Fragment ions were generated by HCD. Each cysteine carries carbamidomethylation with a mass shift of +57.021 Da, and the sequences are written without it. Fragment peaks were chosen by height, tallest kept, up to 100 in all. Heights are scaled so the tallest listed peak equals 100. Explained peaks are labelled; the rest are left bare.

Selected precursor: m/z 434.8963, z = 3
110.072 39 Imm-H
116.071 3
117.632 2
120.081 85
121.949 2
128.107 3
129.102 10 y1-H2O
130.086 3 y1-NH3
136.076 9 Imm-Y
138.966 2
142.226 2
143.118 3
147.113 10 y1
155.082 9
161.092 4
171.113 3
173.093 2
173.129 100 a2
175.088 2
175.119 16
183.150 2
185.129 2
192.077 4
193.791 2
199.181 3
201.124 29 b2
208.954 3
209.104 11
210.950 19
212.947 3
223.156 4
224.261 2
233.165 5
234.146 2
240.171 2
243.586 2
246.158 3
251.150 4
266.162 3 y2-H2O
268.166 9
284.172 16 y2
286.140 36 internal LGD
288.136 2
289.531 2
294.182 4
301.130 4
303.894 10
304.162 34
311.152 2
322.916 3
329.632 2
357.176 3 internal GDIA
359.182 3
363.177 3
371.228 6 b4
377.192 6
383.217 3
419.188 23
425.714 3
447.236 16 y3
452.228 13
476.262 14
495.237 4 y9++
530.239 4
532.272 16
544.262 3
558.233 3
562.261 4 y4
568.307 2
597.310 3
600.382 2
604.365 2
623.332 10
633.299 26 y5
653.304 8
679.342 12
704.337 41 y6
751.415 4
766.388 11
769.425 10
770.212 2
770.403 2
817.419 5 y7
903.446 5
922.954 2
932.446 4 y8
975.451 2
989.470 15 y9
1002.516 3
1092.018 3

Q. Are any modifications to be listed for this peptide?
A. None to report.

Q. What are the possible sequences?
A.
- SLLGDIAADYHK (prob. 99%)

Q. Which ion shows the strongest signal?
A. m/z 173.129 is due to a2, that is, the first 2 residues (SL), charge 1+, minus CO.

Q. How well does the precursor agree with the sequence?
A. The theoretical m/z is 434.8945, which gives an error of +4.2 ppm.

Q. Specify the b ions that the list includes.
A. b2 and b4.